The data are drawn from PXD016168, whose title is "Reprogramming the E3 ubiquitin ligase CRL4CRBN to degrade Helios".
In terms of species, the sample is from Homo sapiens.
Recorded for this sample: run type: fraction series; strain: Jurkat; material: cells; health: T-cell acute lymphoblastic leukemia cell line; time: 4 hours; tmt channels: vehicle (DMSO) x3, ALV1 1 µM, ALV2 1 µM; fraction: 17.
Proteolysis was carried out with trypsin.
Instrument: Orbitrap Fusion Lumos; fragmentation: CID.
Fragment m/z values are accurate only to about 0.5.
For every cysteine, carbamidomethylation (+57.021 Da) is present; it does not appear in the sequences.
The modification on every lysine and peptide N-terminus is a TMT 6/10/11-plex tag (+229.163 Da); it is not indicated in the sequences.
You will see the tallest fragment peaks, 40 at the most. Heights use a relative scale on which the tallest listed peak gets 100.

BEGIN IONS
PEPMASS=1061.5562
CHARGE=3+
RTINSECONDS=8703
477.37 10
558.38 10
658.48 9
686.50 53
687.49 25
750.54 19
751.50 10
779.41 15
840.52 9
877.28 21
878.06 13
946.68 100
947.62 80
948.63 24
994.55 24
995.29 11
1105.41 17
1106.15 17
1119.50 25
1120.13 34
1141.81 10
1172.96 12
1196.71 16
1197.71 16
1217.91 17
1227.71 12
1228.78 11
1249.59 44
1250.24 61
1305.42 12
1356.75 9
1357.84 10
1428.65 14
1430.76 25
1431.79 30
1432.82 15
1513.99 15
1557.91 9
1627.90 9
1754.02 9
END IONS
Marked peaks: 477.37 -> y2 +TK, 750.54 -> y4 +SW, 946.68 -> y6 +PV, 1227.71 -> y9 +SGH, 1356.75 -> y10 +E, 877.28 -> y14 2+, 1249.59 -> y22 2+, 558.38 -> b3 +VTQ, 686.50 -> b4 +Q, 840.52 -> b6 +PG, 1196.71 -> b10, 1430.76 -> b12 +SF, 1119.50 -> b20 2+, 658.48 -> a4, 687.49 -> b4 M+1, 751.50 -> y4 M+1, 1228.78 -> y9 M+1, 1357.84 -> y10 M+1
Plausible peptides: {"VTQQPGPSGDSFPVSLESGHPVSWTK": "90%"}
Calculated monoisotopic mass: 3181.6450 Da; Matched intensity: 47%; Bond coverage: 10 of 25; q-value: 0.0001; From protein: Methionine--tRNA ligase, mitochondrial (MARS2, Q96GW9); Residues whose order the peaks leave open: V1-Q3, P5-G6, P7-D10, S11-F12, P13-L16, S18-H20, P21-V22, S23-W24, T25-K26